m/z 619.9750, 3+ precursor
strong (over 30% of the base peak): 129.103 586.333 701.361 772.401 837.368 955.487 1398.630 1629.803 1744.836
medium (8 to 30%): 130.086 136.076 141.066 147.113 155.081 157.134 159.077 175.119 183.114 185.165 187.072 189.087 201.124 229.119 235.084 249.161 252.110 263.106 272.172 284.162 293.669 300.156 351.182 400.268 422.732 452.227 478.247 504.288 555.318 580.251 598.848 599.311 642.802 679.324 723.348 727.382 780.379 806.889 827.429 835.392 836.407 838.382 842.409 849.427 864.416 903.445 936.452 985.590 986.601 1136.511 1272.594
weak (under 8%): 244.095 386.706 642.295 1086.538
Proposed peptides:
  LDALREEQMAN[+0.9840]GEKPR | confident
Elemental formula: C76H128N24O28S; Mass error: -1.0 ppm; Intensity explained: 58%; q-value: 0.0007; Order taken from the database: R5-E7, G12-E13
Labelled peaks: 159.077 int(DA-CO) | 175.119 y1 | 187.072 int(DA) | 201.124 a2 | 229.119 b2 | 244.095 int(AN[+0.9840]G) | 272.172 y2 | 293.669 y5++ | 300.156 b3 | 351.182 y6++ | 386.706 y7++ | 400.268 y3 | 452.227 y8++ | 478.247 b8++ | 586.333 y5 | 701.361 y6 | 723.348 y12++ | 772.401 y7 | 806.889 y14-NH3++ | 827.429 b7 | 842.409 b15++ | 864.416 y15-NH3++ | 903.445 y8 | 955.487 b8 | 1086.538 b9 | 1272.594 b11 | 1629.803 y14 | 1744.836 y15

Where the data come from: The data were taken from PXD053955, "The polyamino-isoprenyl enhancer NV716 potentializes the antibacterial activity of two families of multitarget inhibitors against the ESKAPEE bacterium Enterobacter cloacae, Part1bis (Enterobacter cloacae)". Derived from Enterobacter cloacae. Sample details: strain: ATCC 23355; material: cell lysate; extract: streptavidin enrichment of click-labelled proteins. The sample was digested using trypsin. Acquisition instrument: Q Exactive Plus. Note that fragments of known charge are reported as if singly charged.